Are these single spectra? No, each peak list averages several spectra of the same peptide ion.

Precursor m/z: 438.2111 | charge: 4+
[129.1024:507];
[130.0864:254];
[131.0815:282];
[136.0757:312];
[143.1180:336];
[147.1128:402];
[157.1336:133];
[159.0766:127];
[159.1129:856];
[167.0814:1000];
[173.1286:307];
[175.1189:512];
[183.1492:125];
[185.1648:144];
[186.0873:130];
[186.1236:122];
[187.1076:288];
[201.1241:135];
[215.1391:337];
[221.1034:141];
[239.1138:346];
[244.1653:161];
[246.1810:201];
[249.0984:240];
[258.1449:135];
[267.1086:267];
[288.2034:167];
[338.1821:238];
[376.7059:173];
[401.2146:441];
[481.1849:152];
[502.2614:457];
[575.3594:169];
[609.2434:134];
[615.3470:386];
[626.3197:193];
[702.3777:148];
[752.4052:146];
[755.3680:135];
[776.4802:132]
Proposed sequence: EMTHAGELEHLTPER (confidence 0.90)
Modifications: none; Formula: C73H116N22O26S; Theoretical neutral mass: 1748.8152 Da; Source protein: Multifunctional CCA protein (cca, P06961); Organism: Escherichia coli
Peak assignments:
* 175.1189 = y1
* 502.2614 = y4
* 401.2146 = y3
* 615.3470 = y5
* 626.3197 = y11²⁺
* 376.7059 = y6²⁺
* 481.1849 = b4-H2O
* 752.4052 = y6
* 609.2434 = b6-H2O

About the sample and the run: Taxonomy: Escherichia coli. Fragmentation was carried out by HCD.